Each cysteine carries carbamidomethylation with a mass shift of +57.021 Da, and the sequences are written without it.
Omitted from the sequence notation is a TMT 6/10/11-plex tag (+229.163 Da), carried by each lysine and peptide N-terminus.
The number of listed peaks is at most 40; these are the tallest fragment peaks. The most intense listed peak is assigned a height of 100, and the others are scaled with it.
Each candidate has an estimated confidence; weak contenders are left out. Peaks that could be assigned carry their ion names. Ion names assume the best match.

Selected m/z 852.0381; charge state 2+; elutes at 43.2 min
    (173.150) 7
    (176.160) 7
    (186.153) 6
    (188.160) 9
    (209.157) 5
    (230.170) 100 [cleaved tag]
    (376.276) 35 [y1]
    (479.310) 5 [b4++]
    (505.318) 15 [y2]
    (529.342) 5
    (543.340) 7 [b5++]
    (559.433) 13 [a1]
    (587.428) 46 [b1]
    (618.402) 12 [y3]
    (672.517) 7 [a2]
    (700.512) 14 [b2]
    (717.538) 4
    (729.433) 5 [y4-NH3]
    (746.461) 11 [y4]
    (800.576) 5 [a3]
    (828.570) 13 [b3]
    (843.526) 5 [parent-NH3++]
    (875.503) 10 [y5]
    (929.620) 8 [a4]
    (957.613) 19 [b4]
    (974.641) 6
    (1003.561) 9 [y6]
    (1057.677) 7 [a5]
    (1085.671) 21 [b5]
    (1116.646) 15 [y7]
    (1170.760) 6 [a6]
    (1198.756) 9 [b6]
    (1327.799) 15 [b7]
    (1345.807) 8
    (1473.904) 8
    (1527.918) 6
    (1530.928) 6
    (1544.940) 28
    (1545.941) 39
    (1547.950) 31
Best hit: KLQEQLEK
Assignment confidence: very high, 99%
Source protein: Ribosome-binding protein 1 (RRBP1, Q9P2E9)
Organism: Homo sapiens

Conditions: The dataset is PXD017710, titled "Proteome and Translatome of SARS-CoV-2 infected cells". The sample was obtained from Homo sapiens. The protein sample was treated with trypsin for digestion. Fragmentation was carried out by HCD, with Q Exactive HF as the instrument.